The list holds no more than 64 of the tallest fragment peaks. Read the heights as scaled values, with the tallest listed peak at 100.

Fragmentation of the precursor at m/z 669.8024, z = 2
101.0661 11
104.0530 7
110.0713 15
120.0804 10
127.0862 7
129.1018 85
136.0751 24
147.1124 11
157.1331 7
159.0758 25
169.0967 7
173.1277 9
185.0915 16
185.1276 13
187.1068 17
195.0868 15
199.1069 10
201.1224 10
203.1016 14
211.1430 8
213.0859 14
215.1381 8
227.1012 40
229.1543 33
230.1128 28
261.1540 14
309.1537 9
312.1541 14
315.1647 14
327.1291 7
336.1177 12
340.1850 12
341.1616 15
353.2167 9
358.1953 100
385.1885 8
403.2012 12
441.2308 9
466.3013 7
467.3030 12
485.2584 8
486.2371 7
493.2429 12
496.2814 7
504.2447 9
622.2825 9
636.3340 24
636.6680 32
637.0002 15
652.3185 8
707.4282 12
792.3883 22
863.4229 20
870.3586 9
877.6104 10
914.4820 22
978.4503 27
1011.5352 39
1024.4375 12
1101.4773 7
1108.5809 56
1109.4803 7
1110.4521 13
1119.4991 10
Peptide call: SAAMDAGLESMQK
Certainty: 0.99
Modifications: none
Elemental formula: C53H91N15O21S2
Calculated mass: 1337.5955 Da
Mass error: -3.9 ppm
Cleavages seen: 8 of 12
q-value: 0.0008
Protein match: Triokinase/FMN cyclase (Tkfc, Q8VC30)
Location: 472-484
Species: Mus musculus
Precursor neutral mass: 1337.590 Da
Order not shown by the fragments: S1-A2, G7-L8, S10-Q12
Explained peaks: 147.1124 [y1 +K], 493.2429 [y4 +SMQ], 622.2825 [y5 +E], 792.3883 [y7 +GL], 863.4229 [y8 +A], 978.4503 [y9 +D], 1109.4803 [y10 +M], 159.0758 [b2 +SA], 230.1128 [b3 +A], 129.1018 [y1-18], 104.0530 [M immonium]

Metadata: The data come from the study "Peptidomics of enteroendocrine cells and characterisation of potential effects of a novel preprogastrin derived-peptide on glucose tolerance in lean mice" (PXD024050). Taxon: Mus musculus. Undigested sample; no protease applied. Tandem mass spectra were obtained on Q Exactive.